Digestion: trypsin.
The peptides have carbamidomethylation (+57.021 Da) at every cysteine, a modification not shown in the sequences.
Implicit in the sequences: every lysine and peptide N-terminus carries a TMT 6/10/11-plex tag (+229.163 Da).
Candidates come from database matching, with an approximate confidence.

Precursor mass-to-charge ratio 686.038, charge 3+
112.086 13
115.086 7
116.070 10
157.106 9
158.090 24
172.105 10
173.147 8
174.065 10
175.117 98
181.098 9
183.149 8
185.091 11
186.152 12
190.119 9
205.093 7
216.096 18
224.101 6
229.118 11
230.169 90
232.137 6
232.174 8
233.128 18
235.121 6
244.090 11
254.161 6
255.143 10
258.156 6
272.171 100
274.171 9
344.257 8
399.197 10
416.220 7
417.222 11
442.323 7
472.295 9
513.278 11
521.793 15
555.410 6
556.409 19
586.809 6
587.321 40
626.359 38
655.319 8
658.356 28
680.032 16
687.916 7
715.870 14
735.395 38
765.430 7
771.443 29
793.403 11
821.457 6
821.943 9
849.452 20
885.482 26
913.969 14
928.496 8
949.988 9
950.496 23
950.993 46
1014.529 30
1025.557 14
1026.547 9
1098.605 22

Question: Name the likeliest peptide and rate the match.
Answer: EIDAINEPYRPIPSGR, 0.99

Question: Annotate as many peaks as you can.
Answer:
- imm. R-NH3, 112.086
- y1-H2O, 157.106
- y1-NH3, 158.090
- y1, 175.117
- int(PS), 185.091
- int(NE-CO), 216.096
- int(ID), 229.118
- whole tag, 230.169
- y2, 232.137
- int(NE), 244.090
- int(RP), 254.161
- y4-NH3, 399.197
- y4, 416.220
- int(PYR), 417.222
- b2, 472.295
- y9-NH3^2, 513.278
- y9^2, 521.793
- b3, 587.321
- y6, 626.359
- b4, 658.356
- precursor-H2O^3, 680.032
- b10^2, 715.870
- y13^2, 735.395
- y7-NH3, 765.430
- b5, 771.443
- y15^2, 849.452
- b6, 885.482
- y8-NH3, 928.496
- b7, 1014.529
- y9-NH3, 1025.557

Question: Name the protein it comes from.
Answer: Uncharacterized protein (HaLaN_29638, A0A6A0ADT8, Haematococcus lacustris), residues 11 to 26.